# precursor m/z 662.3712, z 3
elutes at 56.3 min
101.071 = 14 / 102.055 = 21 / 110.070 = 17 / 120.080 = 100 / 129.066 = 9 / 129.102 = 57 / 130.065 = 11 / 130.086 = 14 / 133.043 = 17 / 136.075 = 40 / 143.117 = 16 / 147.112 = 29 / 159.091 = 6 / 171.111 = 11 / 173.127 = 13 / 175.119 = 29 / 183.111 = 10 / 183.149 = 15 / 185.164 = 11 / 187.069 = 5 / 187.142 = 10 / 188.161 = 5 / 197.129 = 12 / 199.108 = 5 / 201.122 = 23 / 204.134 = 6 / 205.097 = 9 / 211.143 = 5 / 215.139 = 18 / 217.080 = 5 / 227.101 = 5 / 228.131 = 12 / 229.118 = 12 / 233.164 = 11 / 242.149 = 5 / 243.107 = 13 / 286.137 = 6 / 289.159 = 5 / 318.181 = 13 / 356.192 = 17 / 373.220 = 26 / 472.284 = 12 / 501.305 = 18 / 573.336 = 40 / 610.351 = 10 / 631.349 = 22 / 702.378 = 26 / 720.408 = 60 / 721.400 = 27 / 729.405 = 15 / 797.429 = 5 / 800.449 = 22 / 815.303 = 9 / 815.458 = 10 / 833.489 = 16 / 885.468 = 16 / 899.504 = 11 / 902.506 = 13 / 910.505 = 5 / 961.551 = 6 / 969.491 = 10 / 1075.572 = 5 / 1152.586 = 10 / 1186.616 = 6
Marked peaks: [(101.07, "Imm-Q"), (110.07, "Imm-H"), (120.08, "Imm-F"), (159.09, "Imm-W"), (175.12, "y1"), (211.14, "b2-NH3"), (228.13, "y4-NH3++"), (356.19, "y3-NH3"), (373.22, "y3"), (472.28, "y4"), (573.34, "y5"), (720.41, "y6"), (797.43, "b6"), (833.49, "y7"), (910.51, "b7"), (961.55, "y8"), (1075.57, "y9")]
Putative IDs:
- VKHW[Dioxidation]ITINQLFTVPTR (prob. 0.80)
- none of these (prob. 0.20)

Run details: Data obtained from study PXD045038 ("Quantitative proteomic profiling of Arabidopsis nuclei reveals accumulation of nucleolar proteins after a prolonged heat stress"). Organism(s): Arabidopsis thaliana. Proteolysis was carried out with trypsin. The instrument was Q Exactive Plus.